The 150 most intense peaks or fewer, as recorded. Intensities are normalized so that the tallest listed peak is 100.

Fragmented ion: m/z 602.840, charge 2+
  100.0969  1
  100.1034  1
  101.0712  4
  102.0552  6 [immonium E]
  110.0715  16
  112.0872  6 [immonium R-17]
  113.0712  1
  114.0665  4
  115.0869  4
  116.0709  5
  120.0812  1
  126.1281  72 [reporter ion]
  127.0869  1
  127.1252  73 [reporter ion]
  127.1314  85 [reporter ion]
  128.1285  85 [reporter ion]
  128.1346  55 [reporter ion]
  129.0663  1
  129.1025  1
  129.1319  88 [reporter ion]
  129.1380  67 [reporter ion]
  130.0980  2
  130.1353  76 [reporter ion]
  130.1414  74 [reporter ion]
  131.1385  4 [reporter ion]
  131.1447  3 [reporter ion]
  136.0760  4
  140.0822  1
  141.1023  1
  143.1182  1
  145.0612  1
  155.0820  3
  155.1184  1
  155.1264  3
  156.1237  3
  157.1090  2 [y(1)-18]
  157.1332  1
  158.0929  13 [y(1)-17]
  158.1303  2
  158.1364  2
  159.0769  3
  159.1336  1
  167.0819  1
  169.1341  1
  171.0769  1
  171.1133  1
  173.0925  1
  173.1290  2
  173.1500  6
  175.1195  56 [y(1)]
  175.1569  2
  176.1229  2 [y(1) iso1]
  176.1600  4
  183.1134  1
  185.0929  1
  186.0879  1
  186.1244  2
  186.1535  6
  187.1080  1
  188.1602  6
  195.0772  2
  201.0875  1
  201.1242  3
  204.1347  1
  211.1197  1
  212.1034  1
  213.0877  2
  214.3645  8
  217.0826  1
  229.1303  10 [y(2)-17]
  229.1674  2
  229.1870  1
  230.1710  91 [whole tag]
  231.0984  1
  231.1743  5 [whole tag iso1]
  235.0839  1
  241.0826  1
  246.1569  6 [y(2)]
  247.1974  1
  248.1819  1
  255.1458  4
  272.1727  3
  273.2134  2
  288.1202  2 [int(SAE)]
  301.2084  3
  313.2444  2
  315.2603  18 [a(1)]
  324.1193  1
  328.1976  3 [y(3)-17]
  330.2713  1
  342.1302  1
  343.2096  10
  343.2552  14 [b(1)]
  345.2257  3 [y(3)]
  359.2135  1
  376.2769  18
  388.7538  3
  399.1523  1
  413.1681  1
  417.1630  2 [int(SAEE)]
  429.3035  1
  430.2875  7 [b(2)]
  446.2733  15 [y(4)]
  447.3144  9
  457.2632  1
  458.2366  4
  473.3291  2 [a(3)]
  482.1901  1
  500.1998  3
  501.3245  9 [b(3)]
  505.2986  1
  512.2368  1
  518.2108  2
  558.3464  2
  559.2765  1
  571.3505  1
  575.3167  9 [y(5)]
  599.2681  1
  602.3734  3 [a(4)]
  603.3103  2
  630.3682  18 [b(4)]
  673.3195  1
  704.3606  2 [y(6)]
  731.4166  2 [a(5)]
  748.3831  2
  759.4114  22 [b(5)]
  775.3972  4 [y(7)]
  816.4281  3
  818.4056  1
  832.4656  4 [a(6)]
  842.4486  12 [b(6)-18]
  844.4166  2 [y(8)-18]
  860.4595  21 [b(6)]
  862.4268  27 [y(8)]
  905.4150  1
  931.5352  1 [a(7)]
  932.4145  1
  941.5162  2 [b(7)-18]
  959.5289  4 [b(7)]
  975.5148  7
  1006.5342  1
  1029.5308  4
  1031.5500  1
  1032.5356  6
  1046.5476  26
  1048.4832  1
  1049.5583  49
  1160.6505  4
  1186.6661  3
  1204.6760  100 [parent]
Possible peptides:
  (+229.16)-ISAEETVAR [firm]
Matched intensity: 79%
Bonds covered: 8 of 8
Source protein: Proline-rich protein 36 (PRR36, Q9H6K5)
Protein positions: 136-144
Taxon: Homo sapiens
Observed mass: 1203.665 Da
Residues the ladder does not order: none

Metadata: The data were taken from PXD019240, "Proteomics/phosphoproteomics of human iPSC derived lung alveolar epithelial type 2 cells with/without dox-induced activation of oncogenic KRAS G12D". Species sampled: Homo sapiens. Experimental condition: strain: iPSC line with NKX2-1 GFP and SFTPC tdTomato reporters; material: iPSC-derived alveolar epithelial type 2 cells; genotype: doxycycline-inducible KRAS G12D in AAVS1; extract: whole proteome; tmt mix: doxycycline vs vehicle. Digestion was done with trypsin. Source instrument: Q Exactive HF-X. These are deconvoluted peaks, so an ion of higher charge, the precursor included, can appear at its 1+ m/z.